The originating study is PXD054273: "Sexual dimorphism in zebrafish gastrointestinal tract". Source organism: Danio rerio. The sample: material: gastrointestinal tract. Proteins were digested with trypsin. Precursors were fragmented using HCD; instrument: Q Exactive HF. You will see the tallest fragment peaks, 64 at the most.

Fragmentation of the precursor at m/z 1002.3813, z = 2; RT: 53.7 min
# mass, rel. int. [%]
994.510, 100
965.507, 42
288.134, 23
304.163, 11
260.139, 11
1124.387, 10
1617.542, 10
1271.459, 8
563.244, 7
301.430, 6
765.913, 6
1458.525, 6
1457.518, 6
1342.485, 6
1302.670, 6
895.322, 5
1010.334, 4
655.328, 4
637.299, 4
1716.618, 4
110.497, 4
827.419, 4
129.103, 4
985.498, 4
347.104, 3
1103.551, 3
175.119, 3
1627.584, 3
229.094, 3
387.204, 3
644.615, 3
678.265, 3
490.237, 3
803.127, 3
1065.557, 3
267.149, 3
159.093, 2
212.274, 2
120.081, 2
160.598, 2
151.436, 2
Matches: {"TWVC(+57.02)DAFNDC(+57.02)GDGSDER": 0.99}
PTMs: carbamidomethylation on C4 and carbamidomethylation on C10; Theoretical neutral mass: 2002.7422 Da; Precursor error: +2.9 ppm; Backbone bonds with an ion: 12 of 16; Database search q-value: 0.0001; Protein match: Low-density lipoprotein receptor-related protein 2 (lrp2b, A0A8M9Q8X3); Location: 1119-1135; Measured neutral mass: 2002.748 Da
Identified fragments:
175.119: y1+
304.163: y2+
563.244: y5+
678.265: y6+
895.322: y8+
1010.334: y9+
1124.387: y10+
1271.459: y11+
1342.485: y12+
1457.518: y13+
1617.542: y14+
1716.618: y15+
288.134: b2+
387.204: b3+
260.139: a2+
347.104: int. C(+57.02)DA
120.081: imm. F
159.093: imm. W
1458.525: y13+ M+1